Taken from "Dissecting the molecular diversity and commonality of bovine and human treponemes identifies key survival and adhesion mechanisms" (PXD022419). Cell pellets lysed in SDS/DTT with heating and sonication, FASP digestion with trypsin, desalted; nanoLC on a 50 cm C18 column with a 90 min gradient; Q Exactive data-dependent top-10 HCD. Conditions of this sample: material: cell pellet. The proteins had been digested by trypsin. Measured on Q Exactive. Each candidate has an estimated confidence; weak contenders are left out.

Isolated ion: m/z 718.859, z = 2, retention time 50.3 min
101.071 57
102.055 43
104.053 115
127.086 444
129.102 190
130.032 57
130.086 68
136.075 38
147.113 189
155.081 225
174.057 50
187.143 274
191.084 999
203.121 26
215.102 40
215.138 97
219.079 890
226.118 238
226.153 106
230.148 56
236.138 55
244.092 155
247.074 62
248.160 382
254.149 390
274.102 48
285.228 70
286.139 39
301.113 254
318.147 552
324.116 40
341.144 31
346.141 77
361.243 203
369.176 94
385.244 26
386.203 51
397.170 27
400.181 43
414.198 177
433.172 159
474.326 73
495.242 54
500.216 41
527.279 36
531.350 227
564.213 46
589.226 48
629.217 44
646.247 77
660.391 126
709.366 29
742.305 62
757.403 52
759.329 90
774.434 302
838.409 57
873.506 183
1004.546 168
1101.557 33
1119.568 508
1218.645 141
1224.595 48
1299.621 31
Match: M[+15.9949]AVDMVNEGLITK [99%]
Elemental formula: C60H105N15O21S2; Monoisotopic mass: 1435.7051 Da; Intensity explained: 80%; Bonds covered: 11 of 12; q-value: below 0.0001; From protein: Pyruvate, phosphate dikinase (HMPREF9195_01459, A0AA87NQM2); Precursor neutral mass: 1435.703 Da
Identified fragments: 102.055 E immonium, 104.053 M immonium, 129.102 y1-H2O, 130.086 y1-NH3, 147.113 y1, 155.081 b2-CH4SO, 187.143 internal IT-CO, 191.084 a2, 215.102 internal VD, 215.138 internal IT, 219.079 b2, 230.148 y2-H2O, 244.092 internal NE, 247.074 internal DM, 248.160 y2, 254.149 b3-CH4SO, 286.139 internal AVD, 301.113 internal NEG, 318.147 b3, 346.141 internal VDM, 361.243 y3, 369.176 b4-CH4SO, 385.244 internal GLIT, 400.181 internal VNEG, 414.198 internal NEGL, 433.172 b4, 474.326 y4, 500.216 b5-CH4SO, 531.350 y5, 564.213 b5, 660.391 y6, 757.403 y7-NH3, 774.434 y7, 873.506 y8, 1004.546 y9, 1101.557 y10-H2O, 1119.568 y10, 1218.645 y11